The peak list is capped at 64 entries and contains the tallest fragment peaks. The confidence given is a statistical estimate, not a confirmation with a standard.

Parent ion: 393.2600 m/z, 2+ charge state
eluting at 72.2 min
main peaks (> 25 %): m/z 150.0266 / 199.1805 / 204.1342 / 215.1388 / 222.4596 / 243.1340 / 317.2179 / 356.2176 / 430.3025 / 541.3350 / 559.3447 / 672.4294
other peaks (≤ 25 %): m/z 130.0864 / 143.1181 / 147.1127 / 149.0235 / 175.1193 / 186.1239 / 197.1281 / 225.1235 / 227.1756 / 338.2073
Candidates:
1. LIELLGK, probability 0.50
2. LLELLGK, probability 0.50
Leucine and isoleucine cannot be told apart here.
Assigned peaks for the first candidate:
y1	147.1127
y2	204.1342
y3	317.2179
y4	430.3025
y5	559.3447
y6	672.4294
b2	227.1756
b3	356.2176
y1-NH3	130.0864
y2-H2O	186.1239
y5-H2O	541.3350
b3-H2O	338.2073
a2	199.1805
int. IE-CO	215.1388
int. IE-H2O	225.1235
int. IE	243.1340

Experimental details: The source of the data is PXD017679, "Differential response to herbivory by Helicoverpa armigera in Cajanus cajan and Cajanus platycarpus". The sample was sourced from Cajanus cajan. Sample conditions: material: leaf. Cleaved with trypsin. Measured on Q Exactive HF.